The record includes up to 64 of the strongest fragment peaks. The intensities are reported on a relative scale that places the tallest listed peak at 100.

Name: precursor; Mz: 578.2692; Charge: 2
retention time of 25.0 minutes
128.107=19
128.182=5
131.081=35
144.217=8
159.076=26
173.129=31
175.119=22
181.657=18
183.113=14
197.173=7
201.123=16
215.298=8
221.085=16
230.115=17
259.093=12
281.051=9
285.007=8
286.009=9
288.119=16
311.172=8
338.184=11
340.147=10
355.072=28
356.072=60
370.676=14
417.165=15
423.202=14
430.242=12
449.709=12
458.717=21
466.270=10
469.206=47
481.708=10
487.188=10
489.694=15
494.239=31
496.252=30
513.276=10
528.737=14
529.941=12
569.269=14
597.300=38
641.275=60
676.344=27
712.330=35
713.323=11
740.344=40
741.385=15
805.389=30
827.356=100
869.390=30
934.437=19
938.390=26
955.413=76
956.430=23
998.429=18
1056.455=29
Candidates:
  VTQDDTGTYR: 0.99
PTMs: none | Elemental formula: C47H74N14O20 | Monoisotopic mass: 1154.5204 Da | Bond coverage: 8 of 9 | Protein's organism: Mycobacterium tuberculosis | Stretches of unproven order: G7-T8
Peak identities:
173.13  a2
175.12  y1
183.11  b2-18
201.12  b2
311.17  b3-18
338.18  y2
469.21  y8-18^2+
496.25  y4
528.74  y9^2+
569.27  precursor-18^2+
597.30  y5
712.33  y6
827.36  y7
938.39  y8-17
955.41  y8
1056.46  y9
Likely interfering peptide: SAEEVM[Oxidation]AM[Oxidation]TR (2+), giving b2 159.08, b3 288.12, b4 417.17, y3 423.20, y4 494.24, y5 641.28, y6 740.34, y7 869.39, y8 998.43

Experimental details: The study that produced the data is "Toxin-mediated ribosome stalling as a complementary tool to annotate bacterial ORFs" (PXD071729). Source organism: Mycobacterium tuberculosis H37Rv. The digest was prepared with trypsin. Instrument of acquisition: Orbitrap Eclipse.